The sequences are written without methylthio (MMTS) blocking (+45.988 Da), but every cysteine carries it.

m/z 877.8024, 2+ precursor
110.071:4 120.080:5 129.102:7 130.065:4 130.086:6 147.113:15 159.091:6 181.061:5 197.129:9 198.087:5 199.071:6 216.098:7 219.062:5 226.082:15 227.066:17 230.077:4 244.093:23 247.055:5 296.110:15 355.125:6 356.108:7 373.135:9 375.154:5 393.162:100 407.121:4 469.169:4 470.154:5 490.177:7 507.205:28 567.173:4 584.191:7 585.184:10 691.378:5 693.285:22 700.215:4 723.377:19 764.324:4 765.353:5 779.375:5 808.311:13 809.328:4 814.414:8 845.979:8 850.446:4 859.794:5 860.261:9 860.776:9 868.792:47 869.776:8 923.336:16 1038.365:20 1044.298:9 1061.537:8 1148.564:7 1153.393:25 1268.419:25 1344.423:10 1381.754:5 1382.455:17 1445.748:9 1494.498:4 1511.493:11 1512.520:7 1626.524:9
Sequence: QDENDDDDDWNPCK, 99%
Modifications: only the fixed ones
Elemental formula: C68H95N19O32S2
Precursor mass error: +4.0 ppm
Cleavages seen: 13 of 13
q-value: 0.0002
Source protein: Importin subunit beta-1 (Kpnb1, P52296)
Position in protein: 332-345
Species: Rattus norvegicus
Order taken from the database: none
Annotated peaks: 129.10 -> y1-H2O | 130.09 -> y1-NH3 | 147.11 -> y1 | 159.09 -> imm W | 216.10 -> a2 | 219.06 -> internal-PC-CO | 226.08 -> b2-H2O | 227.07 -> b2-NH3 | 230.08 -> internal-ND | 244.09 -> b2 | 247.06 -> internal-PC | 296.11 -> y2 | 355.13 -> b3-H2O | 356.11 -> b3-NH3 | 373.14 -> b3 | 375.15 -> y3-H2O | 393.16 -> y3 | 469.17 -> b4-H2O | 470.15 -> b4-NH3 | 490.18 -> y4-NH3 | 507.21 -> y4 | 584.19 -> b5-H2O | 585.18 -> b5-NH3 | 693.29 -> y5 | 808.31 -> y6 | 868.79 -> precursor-H2O^2 | 923.34 -> y7 | 1038.37 -> y8 | 1044.30 -> b9-H2O | 1153.39 -> y9 | 1268.42 -> y10 | 1344.42 -> b11-H2O | 1382.46 -> y11 | 1511.49 -> y12 | 1626.52 -> y13

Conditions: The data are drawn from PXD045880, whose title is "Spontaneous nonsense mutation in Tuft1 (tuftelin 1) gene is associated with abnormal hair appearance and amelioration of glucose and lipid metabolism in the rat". Organism: Rattus norvegicus. The sample: strain: BXH6 recombinant inbred; material: liver; genotype: Tuft1 nonsense mutant. Peptides were produced with trypsin as the protease. Note that the data were acquired on Orbitrap Exploris 480 with HCD fragmentation.